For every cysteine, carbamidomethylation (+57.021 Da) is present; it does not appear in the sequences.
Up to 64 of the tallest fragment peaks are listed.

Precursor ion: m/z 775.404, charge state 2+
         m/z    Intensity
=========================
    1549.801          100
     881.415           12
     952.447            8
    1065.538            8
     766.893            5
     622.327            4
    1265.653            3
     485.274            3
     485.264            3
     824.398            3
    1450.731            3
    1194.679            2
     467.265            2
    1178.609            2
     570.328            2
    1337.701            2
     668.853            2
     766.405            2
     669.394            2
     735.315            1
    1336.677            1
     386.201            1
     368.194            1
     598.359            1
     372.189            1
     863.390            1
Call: VNASLLAGSN[Deamidated]GRFDK (98%)
Mods: deamidation on N10; Elemental formula: C66H108N20O23; Neutral mass: 1548.793 Da
Peak assignments: b4 (372.189) | b5-H2O (467.265) | b5 (485.274) | b6 (598.359) | y5 (622.327) | y13^2 (668.853) | b7 (669.394) | parent-H2O^2 (766.405) | parent-NH3^2 (766.893) | y7 (824.398) | y8-H2O (863.390) | y8 (881.415) | y9 (952.447) | y10 (1065.538) | y11 (1178.609) | y12 (1265.653) | y13 (1336.677) | y14 (1450.731) | parent (1549.801)

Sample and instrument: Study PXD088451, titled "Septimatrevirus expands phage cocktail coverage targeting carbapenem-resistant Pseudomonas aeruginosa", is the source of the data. Protein cleavage by trypsin. Acquisition was done on timsTOF HT.